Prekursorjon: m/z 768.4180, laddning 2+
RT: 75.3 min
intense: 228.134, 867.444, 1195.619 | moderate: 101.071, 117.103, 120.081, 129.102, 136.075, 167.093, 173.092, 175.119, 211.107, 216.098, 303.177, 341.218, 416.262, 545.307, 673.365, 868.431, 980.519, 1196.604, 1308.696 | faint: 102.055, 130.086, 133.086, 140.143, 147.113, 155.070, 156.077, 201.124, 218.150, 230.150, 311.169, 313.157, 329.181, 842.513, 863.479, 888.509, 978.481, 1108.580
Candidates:
- VQISQLH(+57.02)QEIQR (strong)
Mods: carbamidomethylation on H7
Molecular formula: C65H110N22O21
Mass error: -0.1 ppm
Bond coverage: 10 of 11
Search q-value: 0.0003
From protein: Keratin, type II cytoskeletal 78 (KRT78, Q8N1N4)
Protein positions: 327-338
Protein's organism: Homo sapiens
Residues the ladder does not order: V1-Q2
Peak labels:
175.119,y1
303.177,y2
416.262,y3
545.307,y4
673.365,y5
867.444,y6
980.519,y7
1108.580,y8
1195.619,y9
1308.696,y10
228.134,b2
341.218,b3
863.479,b7
211.107,b2-NH3
201.124,internal IS
216.098,internal SQ
311.169,internal QIS-H2O
329.181,internal QIS
101.071,immonium Q
102.055,immonium E

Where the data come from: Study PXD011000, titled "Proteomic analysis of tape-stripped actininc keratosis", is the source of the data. Material from Homo sapiens was analysed. The sample: material: skin stratum corneum (tape strip); clinical group: normal skin. Proteolytic enzyme: trypsin. Spectra from Q Exactive, fragmentation method HCD.